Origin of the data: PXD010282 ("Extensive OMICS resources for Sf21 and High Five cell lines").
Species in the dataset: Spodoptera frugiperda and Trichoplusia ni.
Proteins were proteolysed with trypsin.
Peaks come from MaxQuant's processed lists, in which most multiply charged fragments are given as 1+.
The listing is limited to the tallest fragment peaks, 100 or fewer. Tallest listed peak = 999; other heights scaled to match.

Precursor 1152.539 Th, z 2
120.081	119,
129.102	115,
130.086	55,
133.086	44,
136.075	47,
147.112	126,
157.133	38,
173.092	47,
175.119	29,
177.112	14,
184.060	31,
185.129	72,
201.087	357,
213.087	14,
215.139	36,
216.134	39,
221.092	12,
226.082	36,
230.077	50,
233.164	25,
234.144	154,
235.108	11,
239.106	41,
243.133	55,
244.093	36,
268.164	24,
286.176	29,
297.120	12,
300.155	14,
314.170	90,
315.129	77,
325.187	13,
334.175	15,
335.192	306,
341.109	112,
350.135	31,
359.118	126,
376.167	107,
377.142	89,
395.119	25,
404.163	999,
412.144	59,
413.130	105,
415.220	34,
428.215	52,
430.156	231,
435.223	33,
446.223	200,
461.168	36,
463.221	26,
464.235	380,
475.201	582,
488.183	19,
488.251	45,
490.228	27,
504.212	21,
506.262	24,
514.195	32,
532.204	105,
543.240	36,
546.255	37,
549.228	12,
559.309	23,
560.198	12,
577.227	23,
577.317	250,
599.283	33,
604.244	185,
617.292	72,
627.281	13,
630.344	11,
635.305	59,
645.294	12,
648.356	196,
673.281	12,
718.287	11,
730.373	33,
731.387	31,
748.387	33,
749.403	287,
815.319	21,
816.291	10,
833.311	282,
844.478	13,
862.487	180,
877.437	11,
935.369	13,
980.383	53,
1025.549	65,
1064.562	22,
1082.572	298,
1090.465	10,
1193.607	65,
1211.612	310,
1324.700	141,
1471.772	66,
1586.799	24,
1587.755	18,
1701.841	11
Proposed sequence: C[Pyro-carbamidomethyl]FLAENDFIEGYLTAIETSK 0.70
Measured neutral mass: 2303.063 Da
Assignments:
Imm-F	120.081
y1-18	129.102
y1-17	130.086
Imm-Y	136.075
y1	147.112
int. LA-28	157.133
int. TA	173.092
int. LA	185.129
int. AE	201.087
int. LT	215.139
y2-18	216.134
int. GY	221.092
int. EN-18	226.082
int. ND	230.077
y2	234.144
int. IE	243.133
int. EN	244.093
int. LTA-18	268.164
int. LTA	286.176
int. AEN-18	297.120
int. IEG	300.155
int. LAE	314.170
int. AEN	315.129
int. GYL	334.175
y3	335.192
int. END-18	341.109
int. EGY	350.135
int. END	359.118
a3	376.167
int. NDF	377.142
b3	404.163
int. TAIE	415.220
int. LAEN	428.215
int. AEND	430.156
int. GYLT	435.223
y4-18	446.223
int. IEGY	463.221
y4	464.235
b4	475.201
int. NDFI	490.228
y5-18	559.309
y5	577.317
b5	604.244
y6-18	630.344
y6	648.356
b6	718.287
y7-18	731.387
y7	749.403
b7-17	816.291
b7	833.311
y8-18	844.478
y8	862.487
b8	980.383
y9	1025.549
y10-18	1064.562
y10	1082.572
y11-18	1193.607
y11	1211.612
y12	1324.700
y13	1471.772
y14	1586.799